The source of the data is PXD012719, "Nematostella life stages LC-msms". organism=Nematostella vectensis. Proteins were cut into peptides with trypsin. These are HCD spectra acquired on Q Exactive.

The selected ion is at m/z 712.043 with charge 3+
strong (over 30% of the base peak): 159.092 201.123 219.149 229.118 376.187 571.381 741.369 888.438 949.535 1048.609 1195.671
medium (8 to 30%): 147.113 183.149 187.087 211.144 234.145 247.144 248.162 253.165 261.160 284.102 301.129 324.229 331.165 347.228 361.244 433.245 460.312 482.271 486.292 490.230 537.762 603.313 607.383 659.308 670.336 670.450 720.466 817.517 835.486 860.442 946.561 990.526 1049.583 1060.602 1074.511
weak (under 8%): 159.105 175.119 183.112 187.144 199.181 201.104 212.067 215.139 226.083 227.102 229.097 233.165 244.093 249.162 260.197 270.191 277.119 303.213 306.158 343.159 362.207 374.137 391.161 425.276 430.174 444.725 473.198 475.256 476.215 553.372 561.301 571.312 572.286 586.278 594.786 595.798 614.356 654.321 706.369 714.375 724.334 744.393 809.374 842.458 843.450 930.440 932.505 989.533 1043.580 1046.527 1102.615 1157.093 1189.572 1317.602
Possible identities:
- LRPDGMAFWNEFVPLLTK, probability 99%
Modified residues: none; Theoretical neutral mass: 2133.1081 Da; Matched intensity: 46%; Neutral mass: 2133.107 Da; Order not fixed by the main ion series: L1-R2, P3-D4, G5-M6, P14-L15
Matched peaks: y1 = 147.113, y2 = 248.162, y3 = 361.244, y5 = 571.381, y6 = 670.450, y7 = 817.517, y8 = 946.561, y9 = 1060.602, b2 = 270.191, b4 = 482.271, b6 = 670.336, b7 = 741.369, b8 = 888.438, b8(2+) = 444.725, b9 = 1074.511, b9(2+) = 537.762, b10(2+) = 594.786, b11 = 1317.602, b11(2+) = 659.308, y5-H2O = 553.372, y9-NH3 = 1043.580, b2-NH3 = 253.165, b3-H2O(2+) = 175.119, a8 = 860.442, a9 = 1046.527, prec-NH3(3+) = 706.369, internal PLL = 324.229, internal EFV = 376.187, internal NEF = 391.161, internal PLLT = 425.276, internal WNE = 430.174, internal NEFV = 490.230, W immonium = 159.092